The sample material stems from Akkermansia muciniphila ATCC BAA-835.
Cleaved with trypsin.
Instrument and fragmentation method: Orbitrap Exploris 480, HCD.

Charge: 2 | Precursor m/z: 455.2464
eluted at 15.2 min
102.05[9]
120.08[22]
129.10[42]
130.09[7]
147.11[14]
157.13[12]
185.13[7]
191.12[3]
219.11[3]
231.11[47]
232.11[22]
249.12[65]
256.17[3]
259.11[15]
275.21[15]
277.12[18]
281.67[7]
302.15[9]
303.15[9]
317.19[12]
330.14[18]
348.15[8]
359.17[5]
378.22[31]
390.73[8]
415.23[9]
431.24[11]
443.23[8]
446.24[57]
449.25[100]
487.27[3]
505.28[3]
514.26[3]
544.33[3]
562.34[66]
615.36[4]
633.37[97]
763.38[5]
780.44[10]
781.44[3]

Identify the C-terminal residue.
K (lysine).

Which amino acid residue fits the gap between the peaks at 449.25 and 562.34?
The gap amounts to 113.09; the matching residue is leucine or isoleucine (L/I) at residue mass 113.08.

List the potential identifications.
EFALACKK
P(correct): 99%
Alternative assignments: none found

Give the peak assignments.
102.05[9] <a1>
120.08[22] <imm F>
129.10[42] <y1-18>
130.09[7] <y1-17>
147.11[14] <y1>
157.13[12] <int AL-28>
185.13[7] <int AL>
191.12[3] <int FA-28>
219.11[3] <int FA>
231.11[47] <?>
232.11[22] <int CK>
249.12[65] <a2>
256.17[3] <int ALA>
259.11[15] <b2-18>
275.21[15] <y2>
277.12[18] <b2>
281.67[7] <y5^2>
302.15[9] <?>
303.15[9] <int ACK>
317.19[12] <y6^2>
330.14[18] <b3-18>
348.15[8] <b3>
359.17[5] <int ALAC>
378.22[31] <y3>
390.73[8] <y7^2>
415.23[9] <?>
431.24[11] <y4-18>
443.23[8] <b4-18>
446.24[57] <parent-18^2>
449.25[100] <y4>
487.27[3] <?>
505.28[3] <?>
514.26[3] <b5-18>
544.33[3] <?>
562.34[66] <y5>
615.36[4] <?>
633.37[97] <y6>
763.38[5] <b7>
780.44[10] <y7>
781.44[3] <?>

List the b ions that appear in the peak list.
b2, b3 and b7.

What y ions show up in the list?
y1, y2, y3, y4, y5, y6 and y7.

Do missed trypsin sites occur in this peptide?
n = 1; after K7.

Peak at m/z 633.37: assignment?
The peak at m/z 633.37 is y6: the last 6 residues (ALACKK), charge 1+.